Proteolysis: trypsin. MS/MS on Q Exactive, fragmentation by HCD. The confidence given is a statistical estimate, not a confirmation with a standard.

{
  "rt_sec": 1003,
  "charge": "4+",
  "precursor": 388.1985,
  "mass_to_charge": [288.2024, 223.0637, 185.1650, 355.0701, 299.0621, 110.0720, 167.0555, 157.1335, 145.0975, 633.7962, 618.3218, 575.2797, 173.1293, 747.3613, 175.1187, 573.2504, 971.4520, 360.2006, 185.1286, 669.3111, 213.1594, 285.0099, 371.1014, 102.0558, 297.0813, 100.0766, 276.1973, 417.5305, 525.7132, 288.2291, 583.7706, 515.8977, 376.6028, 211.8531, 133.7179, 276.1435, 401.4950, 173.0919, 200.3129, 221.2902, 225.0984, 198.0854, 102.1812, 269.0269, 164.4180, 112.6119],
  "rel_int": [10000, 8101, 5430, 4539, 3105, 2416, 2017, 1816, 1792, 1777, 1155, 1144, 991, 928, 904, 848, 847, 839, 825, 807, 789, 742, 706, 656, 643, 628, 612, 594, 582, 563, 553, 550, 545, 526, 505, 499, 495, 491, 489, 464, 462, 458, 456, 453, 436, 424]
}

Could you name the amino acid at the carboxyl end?
Arginine (R).

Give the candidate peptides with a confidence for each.
VIATGHSHESQDLR
Conf.: high

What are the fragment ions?
y2 = 288.2024 | a2 = 185.1650 | immonium H = 110.0720 | y11 2+ = 633.7962 | y5 = 618.3218 | y6 = 747.3613 | y1 = 175.1187 | y8 = 971.4520 | y12 2+ = 669.3111 | b2 = 213.1594 | immonium E = 102.0558

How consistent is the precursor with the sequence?
We calculate m/z 388.1984, so the error is +0.3 ppm.

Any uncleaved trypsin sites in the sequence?
There are none.

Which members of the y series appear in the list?
y1, y2, y5, y6, y8, y11 and y12.